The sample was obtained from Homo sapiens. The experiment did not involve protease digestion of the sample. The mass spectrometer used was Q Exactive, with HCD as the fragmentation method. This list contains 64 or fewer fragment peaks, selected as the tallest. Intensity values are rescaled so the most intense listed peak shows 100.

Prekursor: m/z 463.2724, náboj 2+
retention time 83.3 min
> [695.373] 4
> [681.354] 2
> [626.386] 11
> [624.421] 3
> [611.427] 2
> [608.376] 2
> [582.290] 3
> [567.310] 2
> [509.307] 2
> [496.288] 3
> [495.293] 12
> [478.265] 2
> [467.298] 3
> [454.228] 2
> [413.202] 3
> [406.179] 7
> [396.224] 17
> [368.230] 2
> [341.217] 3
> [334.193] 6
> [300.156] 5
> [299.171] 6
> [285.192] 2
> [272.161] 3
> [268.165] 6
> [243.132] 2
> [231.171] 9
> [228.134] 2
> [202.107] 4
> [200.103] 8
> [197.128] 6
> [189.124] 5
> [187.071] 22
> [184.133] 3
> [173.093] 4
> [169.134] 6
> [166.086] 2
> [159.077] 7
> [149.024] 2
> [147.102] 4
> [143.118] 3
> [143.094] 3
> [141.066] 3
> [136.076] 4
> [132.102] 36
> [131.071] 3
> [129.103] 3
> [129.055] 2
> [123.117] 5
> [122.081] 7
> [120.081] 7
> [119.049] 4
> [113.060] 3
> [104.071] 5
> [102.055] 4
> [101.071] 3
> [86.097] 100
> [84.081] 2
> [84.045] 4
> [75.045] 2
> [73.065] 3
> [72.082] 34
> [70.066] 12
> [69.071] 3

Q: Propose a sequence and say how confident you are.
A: GEIPVAQVL (confident, 98%)

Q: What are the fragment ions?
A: 70.07: imm. P; 72.08: imm. V; 84.05: imm. E-H2O; 86.10: imm. L/I; 101.07: imm. Q; 102.06: imm. E; 132.10: y1; 159.08: a2; 169.13: int PV-CO; 187.07: b2; 197.13: int PV; 200.10: int AQ; 228.13: int QV; 231.17: y2; 268.17: int PVA; 272.16: a3; 299.17: int VAQ; 300.16: b3; 341.22: y3-H2O; 396.22: int PVAQ; 478.27: b5-H2O; 495.29: int PVAQV; 567.31: b6; 626.39: y6; 695.37: b7

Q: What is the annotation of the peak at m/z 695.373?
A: m/z 695.373 = b7; the first 7 residues (GEIPVAQ), charge 1+.

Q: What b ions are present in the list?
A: b2, b3, b6 and b7.

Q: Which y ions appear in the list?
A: y1, y2 and y6.